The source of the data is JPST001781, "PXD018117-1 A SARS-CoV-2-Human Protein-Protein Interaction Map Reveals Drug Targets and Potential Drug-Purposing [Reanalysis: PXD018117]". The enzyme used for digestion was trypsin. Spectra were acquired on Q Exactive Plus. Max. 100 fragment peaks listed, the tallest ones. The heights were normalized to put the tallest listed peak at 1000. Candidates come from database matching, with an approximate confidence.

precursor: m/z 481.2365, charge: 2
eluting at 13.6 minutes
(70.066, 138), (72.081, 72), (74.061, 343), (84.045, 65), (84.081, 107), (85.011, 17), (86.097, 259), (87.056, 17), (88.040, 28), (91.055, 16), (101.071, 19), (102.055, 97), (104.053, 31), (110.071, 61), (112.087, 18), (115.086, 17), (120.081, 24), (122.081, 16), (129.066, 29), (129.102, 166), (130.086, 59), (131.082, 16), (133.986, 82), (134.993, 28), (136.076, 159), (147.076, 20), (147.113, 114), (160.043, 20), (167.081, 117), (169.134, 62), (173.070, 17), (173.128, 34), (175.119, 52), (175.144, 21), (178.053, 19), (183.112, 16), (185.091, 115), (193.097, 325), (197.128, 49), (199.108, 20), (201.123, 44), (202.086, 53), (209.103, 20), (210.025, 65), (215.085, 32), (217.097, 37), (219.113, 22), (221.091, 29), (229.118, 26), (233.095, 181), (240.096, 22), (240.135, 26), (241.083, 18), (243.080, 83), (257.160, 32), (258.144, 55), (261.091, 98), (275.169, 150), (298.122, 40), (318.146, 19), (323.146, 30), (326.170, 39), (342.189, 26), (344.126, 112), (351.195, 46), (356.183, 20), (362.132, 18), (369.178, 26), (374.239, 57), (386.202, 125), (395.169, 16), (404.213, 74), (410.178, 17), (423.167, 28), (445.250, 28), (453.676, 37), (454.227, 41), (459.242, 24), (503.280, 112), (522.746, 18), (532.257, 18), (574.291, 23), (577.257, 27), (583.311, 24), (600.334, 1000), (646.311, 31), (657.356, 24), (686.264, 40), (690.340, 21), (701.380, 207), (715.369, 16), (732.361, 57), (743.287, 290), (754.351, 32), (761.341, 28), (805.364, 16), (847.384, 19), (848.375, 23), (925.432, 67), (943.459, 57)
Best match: EMTPVEQK [99%]
Modified residues: none
Formula: C40H68N10O15S
Monoisotopic mass: 960.4586 Da
Precursor error: -0.2 ppm
Share of listed intensity explained: 56%
Bonds covered: 6 of 7
Peak identities: y5 at 600.334, Imm-T at 74.061, y6 at 701.380, a2 at 233.095, y1-H2O at 129.102, y2 at 275.169, Imm-P at 70.066, y3-H2O at 386.202, y1 at 147.113, b3-H2O at 344.126, y4 at 503.280, Imm-K-NH3 at 84.081, b2 at 261.091, a1 at 102.055, b2-H2O at 243.080, y3 at 404.213, Imm-V at 72.081, Imm-E-H2O at 84.045, int(PV-CO) at 169.134, y1-NH3 at 130.086, y2-NH3 at 258.144, int(PV) at 197.128, y6^2+ at 351.195, int(VE-CO) at 201.123, int(PVEQ) at 454.227, int(PVE) at 326.170, y2-H2O at 257.160, Imm-M at 104.053, y6-H2O^2+ at 342.189, int(VE) at 229.118, y5-NH3 at 583.311, int(TP) at 199.108, Imm-Q at 101.071, b3 at 362.132